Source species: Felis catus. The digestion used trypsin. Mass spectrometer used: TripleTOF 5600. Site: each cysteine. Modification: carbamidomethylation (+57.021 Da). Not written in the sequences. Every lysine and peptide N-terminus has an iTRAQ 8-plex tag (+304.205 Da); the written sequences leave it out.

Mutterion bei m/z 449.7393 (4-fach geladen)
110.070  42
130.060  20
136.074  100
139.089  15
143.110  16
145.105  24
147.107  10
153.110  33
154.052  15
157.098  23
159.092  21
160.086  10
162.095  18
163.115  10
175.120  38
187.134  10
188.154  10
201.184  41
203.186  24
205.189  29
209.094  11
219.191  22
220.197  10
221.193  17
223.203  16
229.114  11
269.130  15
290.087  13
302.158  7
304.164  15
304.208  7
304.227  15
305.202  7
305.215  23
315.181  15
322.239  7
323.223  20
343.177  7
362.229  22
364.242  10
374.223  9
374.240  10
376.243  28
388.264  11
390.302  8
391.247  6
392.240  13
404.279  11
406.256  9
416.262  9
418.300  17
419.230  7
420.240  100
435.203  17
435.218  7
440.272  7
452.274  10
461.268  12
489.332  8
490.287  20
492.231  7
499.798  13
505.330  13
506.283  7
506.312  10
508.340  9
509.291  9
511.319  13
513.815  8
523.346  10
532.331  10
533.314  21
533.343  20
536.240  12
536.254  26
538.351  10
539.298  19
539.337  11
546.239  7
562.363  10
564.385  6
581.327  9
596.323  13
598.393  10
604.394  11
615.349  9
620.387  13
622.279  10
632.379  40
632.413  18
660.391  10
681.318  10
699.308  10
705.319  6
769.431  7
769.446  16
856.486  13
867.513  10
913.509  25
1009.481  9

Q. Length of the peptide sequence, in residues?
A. A total of 13 residues.

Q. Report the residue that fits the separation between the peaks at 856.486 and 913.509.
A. Delta = 57.023; match: glycine (G) (residue mass 57.021).

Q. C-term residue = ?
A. R, arginine.

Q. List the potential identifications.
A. DIVHSGLAYTMER
Probability correct: 99%

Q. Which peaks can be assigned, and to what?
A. 110.070 is immonium H; 136.074 is immonium Y; 175.120 is y1; 304.164 is y2; 305.215 is intact tag; 392.240 is a1; 420.240 is b1; 435.203 is y3; 505.330 is a2; 533.314 is b2; 536.254 is y4; 604.394 is a3; 699.308 is y5; 769.446 is b4; 856.486 is b5; 913.509 is b6; 1009.481 is y9-18

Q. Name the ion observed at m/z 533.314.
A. You are looking at b2 at m/z 533.314, which corresponds to the first 2 residues (DI), charge 1+.